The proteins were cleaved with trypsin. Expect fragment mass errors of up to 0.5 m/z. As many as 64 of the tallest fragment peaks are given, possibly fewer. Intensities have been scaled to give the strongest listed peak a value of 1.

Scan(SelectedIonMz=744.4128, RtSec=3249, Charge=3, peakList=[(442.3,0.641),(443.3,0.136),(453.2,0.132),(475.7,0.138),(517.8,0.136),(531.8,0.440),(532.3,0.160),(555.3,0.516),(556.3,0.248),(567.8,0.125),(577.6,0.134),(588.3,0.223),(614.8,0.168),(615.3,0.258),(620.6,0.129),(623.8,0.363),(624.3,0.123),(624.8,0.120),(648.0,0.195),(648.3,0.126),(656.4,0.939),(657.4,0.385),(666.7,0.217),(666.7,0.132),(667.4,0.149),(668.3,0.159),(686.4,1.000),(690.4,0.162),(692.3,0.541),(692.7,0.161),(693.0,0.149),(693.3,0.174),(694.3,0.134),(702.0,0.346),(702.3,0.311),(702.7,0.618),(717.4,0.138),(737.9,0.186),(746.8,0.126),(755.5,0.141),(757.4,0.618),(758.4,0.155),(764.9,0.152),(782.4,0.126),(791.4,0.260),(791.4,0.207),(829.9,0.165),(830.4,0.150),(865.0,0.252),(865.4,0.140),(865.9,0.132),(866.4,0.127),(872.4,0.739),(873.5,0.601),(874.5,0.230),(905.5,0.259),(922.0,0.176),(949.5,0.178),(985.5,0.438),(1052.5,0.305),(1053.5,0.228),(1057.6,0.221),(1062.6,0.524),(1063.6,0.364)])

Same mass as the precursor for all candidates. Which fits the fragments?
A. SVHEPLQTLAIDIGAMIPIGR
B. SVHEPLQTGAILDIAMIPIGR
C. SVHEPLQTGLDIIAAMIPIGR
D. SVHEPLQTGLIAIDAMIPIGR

D, peptide SVHEPLQTGLIAIDAMIPIGR.

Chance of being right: 0.99
Ion assignments:
m/z 442.3: y4
m/z 443.3: y4 iso1
m/z 453.2: b4
m/z 531.8: b10^2
m/z 555.3: y5
m/z 556.3: y5 iso1
m/z 588.3: b11^2
m/z 623.8: b12^2
m/z 668.3: y6-18
m/z 686.4: y6
m/z 737.9: b14^2
m/z 757.4: y7
m/z 758.4: y7 iso1
m/z 791.4: b7
m/z 872.4: y8
m/z 949.5: b9
m/z 985.5: y9
m/z 1062.6: b10
m/z 1063.6: b10 iso1